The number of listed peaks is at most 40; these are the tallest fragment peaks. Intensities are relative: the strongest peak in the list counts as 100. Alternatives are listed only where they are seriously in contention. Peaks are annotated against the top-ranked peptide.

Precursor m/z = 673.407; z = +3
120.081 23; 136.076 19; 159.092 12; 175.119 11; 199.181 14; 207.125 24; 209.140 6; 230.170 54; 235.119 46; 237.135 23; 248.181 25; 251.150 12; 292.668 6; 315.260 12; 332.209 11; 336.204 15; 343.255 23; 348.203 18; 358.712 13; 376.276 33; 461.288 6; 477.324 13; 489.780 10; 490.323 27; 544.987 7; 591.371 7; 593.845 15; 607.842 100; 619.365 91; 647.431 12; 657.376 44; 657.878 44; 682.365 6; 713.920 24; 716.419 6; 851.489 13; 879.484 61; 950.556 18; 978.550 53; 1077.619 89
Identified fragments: b1 +[TMT6plex]-L = 343.26, b2 +F = 490.32, b3 +E = 619.37, b4 +P = 716.42, b5 +Y = 879.48, b6 +V = 978.55, b7 +V = 1077.62, b8²⁺ +H = 607.84, b9²⁺ +V = 657.38, b10²⁺ +L = 713.92, a1 = 315.26, a3 = 591.37, a5 = 851.49, a6 = 950.56, PH-CO internal = 207.13, VH-CO internal = 209.14, PH internal = 235.12, VH internal = 237.14, HL internal = 251.15, VVH internal = 336.20, LPH internal = 348.20, LPHL internal = 461.29, F immonium = 120.08, Y immonium = 136.08, tag ion = 230.17, b9²⁺ isotope = 657.88
Rank 1: [TMT6plex]-LFEPYVVHVLPHLLL
Chance of being right: 0.99
Alternative assignments: -
Molecular formula: C98[13C]4H157N20[15N]O21 | Monoisotopic mass: 2017.1967 Da | Matched intensity: 82% | Protein: Stalled ribosome sensor GCN1 (GCN1, Q92616) | Residues: 1452-1466 | Observed mass: 2017.199 Da

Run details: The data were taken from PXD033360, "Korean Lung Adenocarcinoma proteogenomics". The origin of the sample is Homo sapiens. Sample conditions: material: lung tissue; clinical group: never-smoker lung adenocarcinoma without EGFR or ALK alteration; extract: tryptic peptides, high-pH reversed-phase fraction, global proteome; fraction: 2. Protein cleavage by trypsin. Tandem mass spectra were obtained on Q Exactive by means of HCD fragmentation.